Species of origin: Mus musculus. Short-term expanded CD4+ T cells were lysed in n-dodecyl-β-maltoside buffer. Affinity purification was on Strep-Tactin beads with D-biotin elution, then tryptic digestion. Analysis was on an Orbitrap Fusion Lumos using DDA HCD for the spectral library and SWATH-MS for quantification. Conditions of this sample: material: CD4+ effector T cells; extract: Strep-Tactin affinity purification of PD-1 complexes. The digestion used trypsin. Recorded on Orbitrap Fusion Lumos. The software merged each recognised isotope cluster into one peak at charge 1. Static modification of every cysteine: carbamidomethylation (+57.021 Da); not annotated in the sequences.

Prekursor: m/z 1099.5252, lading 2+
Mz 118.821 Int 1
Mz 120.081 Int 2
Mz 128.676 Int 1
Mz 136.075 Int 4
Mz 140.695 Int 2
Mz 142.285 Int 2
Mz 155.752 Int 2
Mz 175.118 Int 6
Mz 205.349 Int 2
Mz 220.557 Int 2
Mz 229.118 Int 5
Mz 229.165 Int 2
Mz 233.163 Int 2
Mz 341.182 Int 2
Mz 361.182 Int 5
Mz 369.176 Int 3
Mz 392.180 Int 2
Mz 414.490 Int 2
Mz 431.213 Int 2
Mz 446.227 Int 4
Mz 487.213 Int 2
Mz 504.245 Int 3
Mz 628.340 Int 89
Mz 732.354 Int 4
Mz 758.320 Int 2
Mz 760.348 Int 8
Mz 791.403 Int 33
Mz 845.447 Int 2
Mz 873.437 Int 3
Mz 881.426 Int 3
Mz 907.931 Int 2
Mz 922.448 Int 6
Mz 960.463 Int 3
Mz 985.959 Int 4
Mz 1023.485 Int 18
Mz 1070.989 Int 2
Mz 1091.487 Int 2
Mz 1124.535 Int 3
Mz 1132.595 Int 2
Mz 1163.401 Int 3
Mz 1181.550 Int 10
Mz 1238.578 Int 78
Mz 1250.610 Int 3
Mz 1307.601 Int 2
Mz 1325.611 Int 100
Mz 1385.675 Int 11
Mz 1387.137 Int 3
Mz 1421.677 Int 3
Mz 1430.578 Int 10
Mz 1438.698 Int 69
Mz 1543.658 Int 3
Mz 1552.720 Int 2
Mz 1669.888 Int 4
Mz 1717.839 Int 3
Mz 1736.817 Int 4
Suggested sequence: DLYAN(-17.03)TVLSGGTTMYPGIADR (confidence 0.35); or DLYAN(-17.03)TVLSGGTTMYPGLADR (confidence 0.35)
I/L variants: identical fragment masses.
Assignments (first sequence): immonium Y (136.075) | y1 (175.118) | b2 (229.118) | y3 (361.182) | internal-AN(-17.03)TV (369.176) | b3 (392.180) | y6 (628.340) | a7 (732.354) | b7 (760.348) | y7 (791.403) | b8 (873.437) | y8 (922.448) | b9 (960.463) | y9 (1023.485) | y10 (1124.535) | y11 (1181.550) | y12 (1238.578) | y13-H2O (1307.601) | y13 (1325.611) | y14-NH3 (1421.677) | y14 (1438.698)